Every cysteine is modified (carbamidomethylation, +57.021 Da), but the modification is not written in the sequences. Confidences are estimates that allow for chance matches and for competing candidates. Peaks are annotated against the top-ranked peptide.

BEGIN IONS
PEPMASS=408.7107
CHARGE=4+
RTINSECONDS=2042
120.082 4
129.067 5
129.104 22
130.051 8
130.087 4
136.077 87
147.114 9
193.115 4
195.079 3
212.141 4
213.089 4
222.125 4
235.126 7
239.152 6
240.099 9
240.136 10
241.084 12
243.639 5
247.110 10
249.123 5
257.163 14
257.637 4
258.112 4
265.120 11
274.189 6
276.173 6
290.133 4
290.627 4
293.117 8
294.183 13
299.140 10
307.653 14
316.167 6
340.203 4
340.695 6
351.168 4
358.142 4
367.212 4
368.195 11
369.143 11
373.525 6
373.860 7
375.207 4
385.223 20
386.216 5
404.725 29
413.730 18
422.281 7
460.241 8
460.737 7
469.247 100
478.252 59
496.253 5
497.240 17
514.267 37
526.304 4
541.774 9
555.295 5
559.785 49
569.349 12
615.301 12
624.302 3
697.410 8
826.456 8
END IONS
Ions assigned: 147.114: y1; 294.183: y2; 422.281: y3; 569.349: y4; 697.410: y5; 826.456: y6; 413.730: y6(2+); 478.252: y7(2+); 559.785: y8(2+); 373.525: y8(3+); 624.302: y9(2+); 257.163: b2; 385.223: b3; 193.115: b3(2+); 514.267: b4; 257.637: b4(2+); 129.104: y1-H2O; 130.087: y1-NH3; 276.173: y2-H2O; 340.695: y5-NH3(2+); 404.725: y6-H2O(2+); 469.247: y7-H2O(2+); 615.301: y9-H2O(2+); 239.152: b2-H2O; 240.136: b2-NH3; 367.212: b3-H2O; 368.195: b3-NH3; 496.253: b4-H2O; 497.240: b4-NH3; 249.123: b4-NH3(2+); 240.099: int(QE-H2O); 258.112: int(QE); 265.120: int(EY-CO); 293.117: int(EY); 120.082: imm(F); 136.077: imm(Y); 373.860: y8(3+) iso1
Proposed peptide: KQQEYEEQFKFK
Match confidence: near certain
Modifications: none
Calculated monoisotopic mass: 1630.7991 Da
Bonds covered: 10 of 11
Source protein: PSME3-interacting protein (PSME3IP1, Q9GZU8)
Residues: 65-76
Species: Homo sapiens
Measured neutral mass: 1630.814 Da

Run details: The sample was prepared from Homo sapiens. Proteolysis was carried out with trypsin. Acquired with HCD fragmentation.